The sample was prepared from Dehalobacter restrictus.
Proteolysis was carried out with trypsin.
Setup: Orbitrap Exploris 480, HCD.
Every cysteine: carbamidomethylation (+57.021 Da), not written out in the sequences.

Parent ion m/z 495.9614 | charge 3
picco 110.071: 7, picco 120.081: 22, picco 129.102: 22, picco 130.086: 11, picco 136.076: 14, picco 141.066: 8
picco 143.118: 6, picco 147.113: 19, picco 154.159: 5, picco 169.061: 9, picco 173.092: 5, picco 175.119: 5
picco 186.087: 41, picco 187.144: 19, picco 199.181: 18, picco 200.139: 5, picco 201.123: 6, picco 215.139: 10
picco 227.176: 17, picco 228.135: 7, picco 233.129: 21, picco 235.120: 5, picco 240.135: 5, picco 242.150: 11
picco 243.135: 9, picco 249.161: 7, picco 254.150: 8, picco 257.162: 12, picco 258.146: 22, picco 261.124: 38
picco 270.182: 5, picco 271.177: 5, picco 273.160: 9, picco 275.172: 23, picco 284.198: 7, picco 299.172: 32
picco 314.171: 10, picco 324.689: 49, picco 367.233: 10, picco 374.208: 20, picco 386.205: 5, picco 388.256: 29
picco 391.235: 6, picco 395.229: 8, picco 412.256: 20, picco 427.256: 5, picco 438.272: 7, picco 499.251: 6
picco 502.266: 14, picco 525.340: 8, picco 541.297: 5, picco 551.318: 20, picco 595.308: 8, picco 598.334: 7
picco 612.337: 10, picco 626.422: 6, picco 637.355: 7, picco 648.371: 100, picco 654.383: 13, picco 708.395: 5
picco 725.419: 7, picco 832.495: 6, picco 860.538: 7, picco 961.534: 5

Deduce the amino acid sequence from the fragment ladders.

Since the precursor at m/z 495.9614 has charge 3+, its neutral mass is 1484.862 Da.

From the C-terminus, the y series, with water plus one proton (19.018) as its origin:
y1 147.113: +128.095 = K
y2 275.172: +128.059 = Q
y3 388.256: +113.084 = L/I
y4 551.318: +163.062 = Y
y5 648.371: +97.053 = P
y7 832.495: +184.124 = a gap that could be A + L/I
y8 961.534: +129.039 = E
Last y ion to whole peptide (MH+): 524.34 = an unread stretch

The b-ion series, read from the N-terminus, with a start of 1.007 (one proton):
b2 186.087: +185.080 = a gap that could be A + N, or G + Q
b3 299.172: +113.085 = L/I
b4 412.256: +113.084 = L/I
b5 525.340: +113.084 = L/I
b6 654.383: +129.043 = E
b7 725.419: +71.036 = A

From b 725.419, y 648.371 and the neutral mass: 113.09 = L/I

So far the sequence reads <gap 185.080>LLLEALPYLQK, with masses in place of the unread parts. Each L may be isoleucine.

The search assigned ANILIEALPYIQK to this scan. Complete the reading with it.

The gap of 185.080 is AN, calculated 185.080.
Total: 1484.860 Da calculated, 1484.862 Da from the precursor.

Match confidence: 99%
Matched peaks:
ion	m/z
y1	147.113
y2	275.172
y3	388.256
y4	551.318
y5	648.371
y5^2+	324.689
y7	832.495
y8	961.534
b2	186.087
b3	299.172
b4	412.256
b5	525.340
b6	654.383
b7	725.419
y1-H2O	129.102
y1-NH3	130.086
y2-H2O	257.162
y2-NH3	258.146
b2-NH3	169.061
b4-NH3	395.229
b6-NH3	637.355
b7-NH3	708.395
a3	271.177
internal-IL-CO	199.181
internal-NI-CO	200.139
internal-IE-CO	215.139
internal-IL	227.176
internal-NI	228.135
internal-PY-CO	233.129
internal-IQ	242.150
internal-IE	243.135
internal-PY	261.124
internal-IEA	314.171
internal-LPY	374.208
internal-LIEA	427.256
internal-PYIQ	502.266
imm Y	136.076